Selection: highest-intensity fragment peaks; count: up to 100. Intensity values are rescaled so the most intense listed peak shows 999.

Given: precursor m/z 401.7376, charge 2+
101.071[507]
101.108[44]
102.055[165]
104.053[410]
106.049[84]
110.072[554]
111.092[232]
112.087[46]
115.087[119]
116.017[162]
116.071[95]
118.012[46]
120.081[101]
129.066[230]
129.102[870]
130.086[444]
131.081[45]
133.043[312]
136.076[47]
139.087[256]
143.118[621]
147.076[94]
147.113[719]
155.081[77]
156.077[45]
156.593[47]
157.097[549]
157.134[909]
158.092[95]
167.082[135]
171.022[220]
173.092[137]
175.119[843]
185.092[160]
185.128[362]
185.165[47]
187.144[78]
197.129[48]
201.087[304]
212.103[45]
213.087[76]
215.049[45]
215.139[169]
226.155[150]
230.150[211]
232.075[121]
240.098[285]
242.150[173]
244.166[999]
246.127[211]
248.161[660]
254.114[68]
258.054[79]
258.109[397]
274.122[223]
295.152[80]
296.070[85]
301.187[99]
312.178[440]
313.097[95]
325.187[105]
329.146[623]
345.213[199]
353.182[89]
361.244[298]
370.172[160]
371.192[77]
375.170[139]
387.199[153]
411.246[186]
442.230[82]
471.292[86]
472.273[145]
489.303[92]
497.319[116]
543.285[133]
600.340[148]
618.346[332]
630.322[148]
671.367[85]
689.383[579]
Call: LAEQLTK [0.40] or IAEQLTK [0.40] or ALEQLTK [0.20]
Explained peaks, taking the likeliest candidate: {"157.134": "a2", "129.102": "y1-H2O", "147.113": "y1", "248.161": "y2", "329.146": "int(AEQ)", "689.383": "y6", "101.071": "immonium Q", "130.086": "y1-NH3", "185.128": "b2", "618.346": "y5", "361.244": "y3", "230.150": "y2-H2O", "102.055": "immonium E", "600.340": "y5-H2O", "472.273": "y4-NH3", "489.303": "y4", "353.182": "int(EQL-H2O)", "471.292": "y4-H2O", "671.367": "y6-H2O", "442.230": "b4", "371.192": "int(EQL)", "101.108": "immonium K"}

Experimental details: The biological source of the sample is Rattus norvegicus. Recorded for this sample: method: nanoLC-MS/MS, data-dependent acquisition, label-free. Proteolytic enzyme: trypsin.